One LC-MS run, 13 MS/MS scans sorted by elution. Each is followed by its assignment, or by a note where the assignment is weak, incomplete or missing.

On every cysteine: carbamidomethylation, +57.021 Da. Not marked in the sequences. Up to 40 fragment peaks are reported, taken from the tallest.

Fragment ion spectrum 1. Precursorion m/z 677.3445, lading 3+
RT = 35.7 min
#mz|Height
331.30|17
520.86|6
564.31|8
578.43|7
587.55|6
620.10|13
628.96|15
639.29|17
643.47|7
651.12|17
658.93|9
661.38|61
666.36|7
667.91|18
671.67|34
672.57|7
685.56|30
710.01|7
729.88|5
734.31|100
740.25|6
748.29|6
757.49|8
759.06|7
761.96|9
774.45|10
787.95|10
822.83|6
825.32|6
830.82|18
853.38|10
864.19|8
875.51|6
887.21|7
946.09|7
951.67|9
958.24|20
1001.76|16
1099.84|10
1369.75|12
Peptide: KEKKPGEQDDTIPPEYR
Match probability: 0.99
Modifications: none
Labelled peaks:
y5++ 331.30
b9++ 520.86
y4 564.31
b10++ 578.43
b11-H2O++ 620.10
b11++ 628.96
y5-H2O 643.47
y5 661.38
precursor-H2O+++ 671.67
b12++ 685.56
b13++ 734.31
y6-NH3 757.49
y13++ 759.06
y6 774.45
y14++ 822.83
y7 875.51
y15++ 887.21
y16++ 951.67
b12 1369.75

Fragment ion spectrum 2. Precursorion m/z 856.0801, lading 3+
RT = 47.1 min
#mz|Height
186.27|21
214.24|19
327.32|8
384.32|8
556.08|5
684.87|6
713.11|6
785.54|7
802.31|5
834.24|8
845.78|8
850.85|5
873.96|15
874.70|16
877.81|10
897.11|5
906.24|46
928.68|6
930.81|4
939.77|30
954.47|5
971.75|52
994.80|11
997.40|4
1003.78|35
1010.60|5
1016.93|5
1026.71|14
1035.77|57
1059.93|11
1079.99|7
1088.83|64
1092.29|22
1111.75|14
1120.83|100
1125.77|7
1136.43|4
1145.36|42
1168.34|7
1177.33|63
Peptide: NVIGLQMGSNQGASQAGM[Oxidation]TGYGRPR
Match probability: 0.90
Modifications: oxidation on M18
Labelled peaks:
a2 186.27
b2 214.24
b3 327.32
b4 384.32
y14++ 713.11
y16++ 834.24
y17++ 877.81
y18-H2O++ 897.11
y18++ 906.24
y19++ 971.75
y9 1010.60
y20-H2O++ 1026.71
y20++ 1035.77
y21++ 1092.29
y22-H2O++ 1111.75
y22++ 1120.83
b11-NH3 1125.77
y23-H2O++ 1168.34
y23++ 1177.33

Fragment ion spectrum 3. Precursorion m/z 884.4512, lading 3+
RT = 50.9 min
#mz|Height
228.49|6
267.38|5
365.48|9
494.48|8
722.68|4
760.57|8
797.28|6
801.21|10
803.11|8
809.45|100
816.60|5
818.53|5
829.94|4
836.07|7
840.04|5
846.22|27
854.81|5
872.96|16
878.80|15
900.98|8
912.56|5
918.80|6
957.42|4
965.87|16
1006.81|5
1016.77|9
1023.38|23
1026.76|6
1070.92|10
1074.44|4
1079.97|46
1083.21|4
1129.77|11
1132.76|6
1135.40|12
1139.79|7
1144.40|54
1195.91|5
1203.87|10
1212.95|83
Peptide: VQHELDEAEERADIAESQVNKLK
Match probability: 0.99
Modifications: none
Labelled peaks:
b2 228.49
b3 or y6++ 365.48
b4 494.48
b6 722.68
y14++ 801.21
y7 816.60
b14++ 818.53
precursor-H2O+++ 878.80
b16++ 918.80
y17++ 965.87
y9 1016.77
y18++ 1023.38
y19-H2O++ 1070.92
y19++ 1079.97
y10 1129.77
b20++ 1132.76
y20-H2O++ 1135.40
y20++ 1144.40
y21-H2O++ 1203.87
y21++ 1212.95

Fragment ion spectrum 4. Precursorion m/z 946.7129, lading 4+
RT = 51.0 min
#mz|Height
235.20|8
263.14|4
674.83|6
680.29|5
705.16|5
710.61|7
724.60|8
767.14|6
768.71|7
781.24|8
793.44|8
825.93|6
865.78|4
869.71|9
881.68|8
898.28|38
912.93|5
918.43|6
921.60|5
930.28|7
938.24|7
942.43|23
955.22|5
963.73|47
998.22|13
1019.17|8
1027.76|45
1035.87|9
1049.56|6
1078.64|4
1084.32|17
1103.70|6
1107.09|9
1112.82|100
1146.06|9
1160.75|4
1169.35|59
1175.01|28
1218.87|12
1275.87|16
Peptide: DFSDSQLKQGKNVIGLQMGSNQGASQAGMTGYGRPR
Match probability: 0.99
Modifications: none
Labelled peaks:
a2 235.20
b2 263.14
b12++ 674.83
b6 680.29
b13++ 724.60
b14++ 781.24
b7 793.44
y16++ 825.93
y17++ 869.71
y18++ 898.28
b8 921.60
b17++ 930.28
precursor-H2O++++ 942.43
y19++ 963.73
y29+++ 998.22
y20++ 1027.76
y30+++ 1035.87
b9 1049.56
y21++ 1084.32
y22-H2O++ 1103.70
y22++ 1112.82
y33+++ 1146.06
y23++ 1169.35
y34+++ 1175.01
y24++ 1218.87
y25++ 1275.87

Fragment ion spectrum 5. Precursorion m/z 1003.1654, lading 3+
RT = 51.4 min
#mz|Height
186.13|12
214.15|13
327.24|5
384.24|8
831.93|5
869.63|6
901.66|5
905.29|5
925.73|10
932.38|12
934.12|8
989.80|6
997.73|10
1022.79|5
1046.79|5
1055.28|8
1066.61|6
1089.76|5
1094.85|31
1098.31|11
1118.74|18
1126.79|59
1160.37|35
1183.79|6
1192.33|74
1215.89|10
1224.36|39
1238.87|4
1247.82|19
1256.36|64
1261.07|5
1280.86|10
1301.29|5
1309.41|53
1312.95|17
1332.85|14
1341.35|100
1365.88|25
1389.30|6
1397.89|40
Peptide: NVIGLQM[Oxidation]GSNQGASQAGMTGYGRPRQIIS
Match probability: 0.55
Close rivals: NVIGLQMGSNQGASQAGM[Oxidation]TGYGRPRQIIS (0.35)
The doubt is over which residue is modified.
Labelled peaks (top candidate):
a2 186.13
b2 214.15
b3 327.24
b4 384.24
y7 869.63
y18++ 925.73
y27+++ 932.38
y19++ 989.80
y20++ 1046.79
y9 1089.76
y22++ 1118.74
y23++ 1192.33
b12 1215.89
y11 1247.82
y24++ 1256.36
y25++ 1312.95
y26++ 1341.35
y27++ 1397.89

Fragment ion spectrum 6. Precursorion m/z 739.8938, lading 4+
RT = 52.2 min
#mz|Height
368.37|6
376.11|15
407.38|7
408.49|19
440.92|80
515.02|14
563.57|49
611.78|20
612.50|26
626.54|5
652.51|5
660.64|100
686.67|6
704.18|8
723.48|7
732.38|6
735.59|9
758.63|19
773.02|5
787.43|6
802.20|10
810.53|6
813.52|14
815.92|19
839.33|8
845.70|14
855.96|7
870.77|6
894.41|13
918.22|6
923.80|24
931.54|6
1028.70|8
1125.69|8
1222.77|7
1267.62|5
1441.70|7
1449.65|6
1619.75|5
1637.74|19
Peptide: STSDNGTETFKVSSPVPPPPPVPPIRPR
Match probability: 0.90
Modifications: none
Labelled peaks:
y6++ 368.37
y9++ 515.02
y10++ 563.57
y11++ 611.78
y12++ 660.64
y14++ 758.63
y15++ 802.20
b16-H2O++ 810.53
y16++ 845.70
y26+++ 923.80
y8 931.54
y9 1028.70
y10 1125.69
y11 1222.77
b12 1267.62
b14 1441.70
b16-H2O 1619.75
b16 1637.74

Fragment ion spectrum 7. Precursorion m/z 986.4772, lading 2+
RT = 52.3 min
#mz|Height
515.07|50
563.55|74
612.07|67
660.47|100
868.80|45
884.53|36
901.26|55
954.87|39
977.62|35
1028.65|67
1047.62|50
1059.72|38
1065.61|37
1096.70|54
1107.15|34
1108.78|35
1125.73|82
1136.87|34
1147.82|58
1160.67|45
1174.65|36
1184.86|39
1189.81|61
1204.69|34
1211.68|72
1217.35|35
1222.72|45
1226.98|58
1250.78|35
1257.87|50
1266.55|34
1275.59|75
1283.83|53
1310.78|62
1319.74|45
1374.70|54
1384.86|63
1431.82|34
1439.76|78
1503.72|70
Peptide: GNPTVEVDLYTEKGM[Oxidation]FR
Match probability: 0.99
Modifications: oxidation on M15
Labelled peaks:
y7 884.53
y15++ 901.26
precursor-H2O++ 977.62
y8 1047.62
y9 1160.67
y10 1275.59
y11 1374.70
y12 1503.72

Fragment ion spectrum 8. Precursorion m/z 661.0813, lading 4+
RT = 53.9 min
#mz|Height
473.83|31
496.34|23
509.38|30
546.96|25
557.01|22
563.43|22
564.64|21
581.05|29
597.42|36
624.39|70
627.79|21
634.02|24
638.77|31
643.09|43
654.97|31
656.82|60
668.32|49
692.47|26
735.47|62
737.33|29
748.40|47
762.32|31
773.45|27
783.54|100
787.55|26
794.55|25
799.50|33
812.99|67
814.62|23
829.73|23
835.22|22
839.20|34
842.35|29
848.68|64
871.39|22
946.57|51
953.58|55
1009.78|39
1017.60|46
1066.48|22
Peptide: KAFGGYLGSNAKDWEAYDATHIVK
Match probability: 0.99
Modifications: none
Labelled peaks:
y8++ 473.83
y4 496.34
y9++ 509.38
y5 597.42
b6 624.39
precursor-H2O++++ 656.82
y6 668.32
b7 737.33
b14++ 748.40
y7 783.54
b8 794.55
b22+++ 799.50
b15++ 812.99
b16++ 848.68
y8 946.57
y18++ 1009.78
y9 1017.60
b11 1066.48

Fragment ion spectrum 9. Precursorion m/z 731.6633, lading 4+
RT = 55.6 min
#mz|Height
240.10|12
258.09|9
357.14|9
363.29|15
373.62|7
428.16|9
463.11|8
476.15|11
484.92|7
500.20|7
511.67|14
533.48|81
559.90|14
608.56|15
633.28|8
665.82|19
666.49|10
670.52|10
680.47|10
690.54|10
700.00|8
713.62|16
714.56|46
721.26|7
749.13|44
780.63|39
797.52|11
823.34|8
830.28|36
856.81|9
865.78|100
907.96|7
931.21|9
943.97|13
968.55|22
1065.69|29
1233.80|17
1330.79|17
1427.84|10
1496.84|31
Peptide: KAGAPHAPPPPPPPLAPPPAPPLINENLR
Match probability: 0.90
Modifications: none
Labelled peaks:
b3-NH3 240.10
b10++ 463.11
b15+++ 476.15
y8++ 484.92
b11++ 511.67
y9++ 533.48
b12++ 559.90
b13++ 608.56
b7 633.28
y12++ 665.82
b15++ 713.62
y13++ 714.56
b16++ 749.13
b17++ or y15-H2O++ 797.52
y8 968.55
y9 1065.69
y11 1233.80
y12 1330.79
y13 1427.84
b16 1496.84

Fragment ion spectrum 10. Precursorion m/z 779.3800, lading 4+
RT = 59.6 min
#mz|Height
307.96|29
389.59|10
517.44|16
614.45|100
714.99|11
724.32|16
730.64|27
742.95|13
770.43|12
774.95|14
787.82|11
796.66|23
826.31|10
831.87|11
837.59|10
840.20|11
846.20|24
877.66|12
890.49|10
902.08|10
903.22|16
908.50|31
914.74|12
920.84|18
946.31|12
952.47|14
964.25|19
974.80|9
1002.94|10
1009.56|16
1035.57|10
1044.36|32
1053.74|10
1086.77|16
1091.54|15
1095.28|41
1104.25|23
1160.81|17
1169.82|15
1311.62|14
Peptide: CDIDIRKDLYANNVLSGGTTMYPGIGDR
Match probability: 0.90
Modifications: only the fixed ones
Labelled peaks:
y6++ 307.96
y5 517.44
y6 614.45
precursor-H2O++++ 774.95
b13++ 796.66
b14++ 846.20
y8-H2O 890.49
y8 908.50
b16++ 946.31
b17++ 974.80
b18++ 1002.94
y9 1009.56
b19++ 1053.74
b20-H2O++ 1095.28
b20++ 1104.25
b21-H2O++ 1160.81
b21++ 1169.82
y13 1311.62

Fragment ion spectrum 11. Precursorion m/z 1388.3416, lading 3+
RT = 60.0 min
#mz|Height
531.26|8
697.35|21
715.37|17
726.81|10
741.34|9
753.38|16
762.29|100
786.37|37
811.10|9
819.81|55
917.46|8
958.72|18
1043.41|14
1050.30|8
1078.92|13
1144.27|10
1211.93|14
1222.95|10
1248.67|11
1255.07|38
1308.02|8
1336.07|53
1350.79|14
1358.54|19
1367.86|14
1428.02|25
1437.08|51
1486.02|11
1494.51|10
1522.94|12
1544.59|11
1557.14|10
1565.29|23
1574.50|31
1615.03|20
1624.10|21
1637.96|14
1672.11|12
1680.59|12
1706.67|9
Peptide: MADEEIAALVVDNGSGM[Oxidation]CKAGFAGDDAPRAVFPSIVGRPR
Match probability: 0.30
Close rivals: M[Oxidation]ADEEIAALVVDNGSGMCKAGFAGDDAPRAVFPSIVGRPR (0.25)
The doubt is over which residue is modified.
Labelled peaks (top candidate):
y6 697.35
y22+++ or y14++ 762.29
y15++ 819.81
b10 or y20++ 1043.41
y21++ 1078.92
y23++ 1222.95
y14 1522.94
y15 1637.96

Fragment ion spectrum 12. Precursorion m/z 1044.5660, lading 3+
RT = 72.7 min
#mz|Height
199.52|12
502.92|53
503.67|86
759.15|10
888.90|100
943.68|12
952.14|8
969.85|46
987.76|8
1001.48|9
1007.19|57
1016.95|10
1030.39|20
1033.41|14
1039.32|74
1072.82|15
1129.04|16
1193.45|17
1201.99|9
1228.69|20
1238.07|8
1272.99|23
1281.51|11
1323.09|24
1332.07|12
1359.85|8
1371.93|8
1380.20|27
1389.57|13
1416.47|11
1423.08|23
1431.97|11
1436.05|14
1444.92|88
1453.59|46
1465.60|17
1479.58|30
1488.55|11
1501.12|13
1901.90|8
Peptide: ILGADTSAELEETGRVLSIGDGIARVYGLR
Match probability: 0.90
Modifications: none
Labelled peaks:
y9++ 502.92
y21+++ 759.15
y18++ 952.14
b20++ or y29+++ 1007.19
y19++ 1016.95
y21-H2O++ or y21-NH3++ 1129.04
y22-H2O++ or y22-NH3++ 1193.45
y22++ 1201.99
y23-H2O++ 1228.69
y23++ 1238.07
y24++ 1281.51
y25-H2O++ or y25-NH3++ 1323.09
y25++ 1332.07
y13-NH3 or a14 1359.85
y26-H2O++ 1380.20
y26++ 1389.57
b28++ 1423.08
y28++ 1453.59
b29++ 1479.58
y29-H2O++ or y29-NH3++ 1501.12

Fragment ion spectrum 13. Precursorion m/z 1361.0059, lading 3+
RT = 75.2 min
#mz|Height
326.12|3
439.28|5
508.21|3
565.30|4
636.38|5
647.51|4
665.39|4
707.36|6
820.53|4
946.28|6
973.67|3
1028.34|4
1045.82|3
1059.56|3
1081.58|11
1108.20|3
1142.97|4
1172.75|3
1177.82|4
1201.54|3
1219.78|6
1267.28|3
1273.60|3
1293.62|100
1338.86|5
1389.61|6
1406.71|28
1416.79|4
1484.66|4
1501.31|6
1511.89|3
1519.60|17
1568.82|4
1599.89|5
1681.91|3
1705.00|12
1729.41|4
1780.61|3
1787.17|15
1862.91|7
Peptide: SYEGAPLDILIDQGKDDQFLSAGQLLPDNFIAACTER
Match probability: 0.90
Modifications: only the fixed ones
Labelled peaks:
b5 508.21
y4 565.30
y5 636.38
y11++ 647.51
y6 707.36
y7 820.53
b10 1059.56
y9 1081.58
b11 1172.75
y11 1293.62
y12 1406.71
y27++ 1511.89
y13 1519.60
y15 1705.00
y32++ 1787.17
y17 1862.91

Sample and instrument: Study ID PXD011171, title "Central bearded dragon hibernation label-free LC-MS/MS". The origin of the sample is Pogona vitticeps. The study profiles transcriptome and proteome changes across the hibernation season in a reptile, the central bearded dragon. Brain, heart and skeletal muscle were taken from three male animals per time point; proteomics compared late hibernation with 2 months post-arousal using label-free quantification. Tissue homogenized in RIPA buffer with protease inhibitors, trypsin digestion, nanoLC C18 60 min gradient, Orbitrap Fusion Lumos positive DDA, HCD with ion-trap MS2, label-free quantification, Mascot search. Proteolysis was carried out with trypsin. Which instrument? Orbitrap Fusion Lumos. The fragment scans are low resolution (about ±0.5 m/z).